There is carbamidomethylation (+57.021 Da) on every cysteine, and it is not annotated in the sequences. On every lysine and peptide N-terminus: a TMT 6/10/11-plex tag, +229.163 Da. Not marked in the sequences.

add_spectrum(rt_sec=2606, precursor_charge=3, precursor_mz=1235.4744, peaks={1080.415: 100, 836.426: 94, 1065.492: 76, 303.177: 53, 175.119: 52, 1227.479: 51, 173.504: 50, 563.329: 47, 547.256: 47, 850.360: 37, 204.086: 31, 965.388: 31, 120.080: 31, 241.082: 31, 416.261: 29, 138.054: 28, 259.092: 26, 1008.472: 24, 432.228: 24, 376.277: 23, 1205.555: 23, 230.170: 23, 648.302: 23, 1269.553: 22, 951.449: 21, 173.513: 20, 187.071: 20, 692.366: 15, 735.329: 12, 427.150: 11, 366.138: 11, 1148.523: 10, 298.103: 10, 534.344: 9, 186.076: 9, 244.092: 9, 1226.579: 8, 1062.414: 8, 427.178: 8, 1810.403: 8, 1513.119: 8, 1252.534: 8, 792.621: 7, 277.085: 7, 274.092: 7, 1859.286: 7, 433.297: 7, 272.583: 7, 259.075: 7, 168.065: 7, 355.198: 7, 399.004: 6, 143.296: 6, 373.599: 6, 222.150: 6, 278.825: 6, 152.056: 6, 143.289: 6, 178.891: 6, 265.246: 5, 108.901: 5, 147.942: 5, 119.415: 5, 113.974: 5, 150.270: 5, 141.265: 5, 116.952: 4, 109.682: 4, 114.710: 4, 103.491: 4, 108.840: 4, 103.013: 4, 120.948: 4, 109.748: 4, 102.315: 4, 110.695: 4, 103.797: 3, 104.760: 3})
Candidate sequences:
* SDDTSDDDFM(ox)EEGGEEDGGSDGM(ox)GGDGSEFLQR [secure]
Modified residues: oxidation on M10 and oxidation on M23 | Chemical formula: C142[13C]4H215N38[15N]O70S2 | Bonds covered: 18 of 32 | Protein match: Protein HEXIM1 (HEXIM1, O94992) | Position in protein: 233-265 | Species: Homo sapiens | Observed mass: 3703.401 Da
Annotated peaks: 175.119 (y1 +R), 303.177 (y2 +Q), 416.261 (y3 +L), 563.329 (y4 +F), 692.366 (y5 +E), 836.426 (y7 +GS), 951.449 (y8 +D), 1008.472 (y9 +G), 1065.492 (y10 +G), 1269.553 (y12 +GM(ox)), 432.228 (b2 +SD), 547.256 (b3 +D), 648.302 (b4 +T), 735.329 (b5 +S), 850.360 (b6 +D), 965.388 (b7 +D), 1080.415 (b8 +D), 1227.479 (b9 +F), 1148.523 (y11-CH4SO), 1205.555 (y12-CH4SO), 1252.534 (y12-NH3), 187.071 (internal EG), 241.082 (internal EE-H2O), 244.092 (internal EGG), 259.075 (internal M(ox)E-H2O), 259.092 (internal EE), 277.085 (internal M(ox)E), 120.080 (immonium F), 230.170 (intact tag)

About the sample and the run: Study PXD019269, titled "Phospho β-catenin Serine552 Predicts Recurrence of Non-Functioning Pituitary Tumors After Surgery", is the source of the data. organism=Homo sapiens. Conditions of this sample: material: pituitary tumour tissue; clinical group: non-functioning pituitary tumour; extract: TiO2 phosphopeptide enrichment; tmt channels: non-invasive/non-recurrent (126), invasive (127, 129), recurrent (130); fraction: bRPLC fraction 7. The protease here was trypsin. Instrument used: LTQ Orbitrap. Fragmentation used: HCD.